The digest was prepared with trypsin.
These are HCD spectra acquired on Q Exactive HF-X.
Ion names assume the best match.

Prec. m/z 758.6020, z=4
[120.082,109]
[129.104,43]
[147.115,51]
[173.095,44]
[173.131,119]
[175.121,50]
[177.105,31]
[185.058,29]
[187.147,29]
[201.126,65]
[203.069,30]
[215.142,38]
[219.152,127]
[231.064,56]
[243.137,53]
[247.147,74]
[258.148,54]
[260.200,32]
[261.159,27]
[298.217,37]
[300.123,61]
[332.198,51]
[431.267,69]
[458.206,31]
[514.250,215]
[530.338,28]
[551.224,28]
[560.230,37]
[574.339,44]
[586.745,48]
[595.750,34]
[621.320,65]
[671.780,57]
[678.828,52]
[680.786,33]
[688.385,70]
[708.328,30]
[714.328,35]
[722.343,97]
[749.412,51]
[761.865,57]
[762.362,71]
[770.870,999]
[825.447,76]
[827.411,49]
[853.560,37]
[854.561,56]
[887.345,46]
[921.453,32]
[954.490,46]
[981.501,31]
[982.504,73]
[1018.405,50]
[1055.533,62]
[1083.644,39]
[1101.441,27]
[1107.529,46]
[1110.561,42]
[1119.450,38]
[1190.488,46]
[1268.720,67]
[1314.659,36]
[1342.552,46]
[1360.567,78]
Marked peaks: 175.121 y(1) | 574.339 y(6) | 688.385 y(7) | 825.447 y(8) | 954.490 y(9) | 1055.533 y(10) | 621.320 y(11)(2+) | 678.828 y(12)(2+) | 722.343 y(13)(2+) | 770.870 y(14)(2+) | 514.250 y(14)(3+) | 827.411 y(15)(2+) | 921.453 y(17)(2+) | 231.064 b(2) | 1018.405 b(9) | 1119.450 b(10) | 560.230 b(10)(2+) | 1190.488 b(11) | 595.750 b(11)(2+) | 761.865 y(14)-H2O(2+) | 762.362 y(14)-NH3(2+) | 1101.441 b(10)-H2O | 551.224 b(10)-H2O(2+) | 586.745 b(11)-H2O(2+) | 1360.567 b(13)-H2O | 680.786 b(13)-H2O(2+) | 203.069 a(2) | 173.095 internal TA | 187.147 internal TI-CO | 215.142 internal TI | 300.123 internal PSD | 120.082 F immonium
Proposed peptide: DDGSFEHVMTASTIPSDWTEHNGSAALR, 99%
Modifications: none
Elemental formula: C128H191N37O47S
Bonds covered: 15 of 27
Organism: Leuconostoc gelidum
Another precursor seems to contribute: FVGQDNPILVVANK/2 at m/z 757.43, with 147.115 y(1) | 247.147 b(2) | 261.159 y(2) | 332.198 y(3) | 431.267 y(4) | 530.338 y(5) | 853.560 y(8)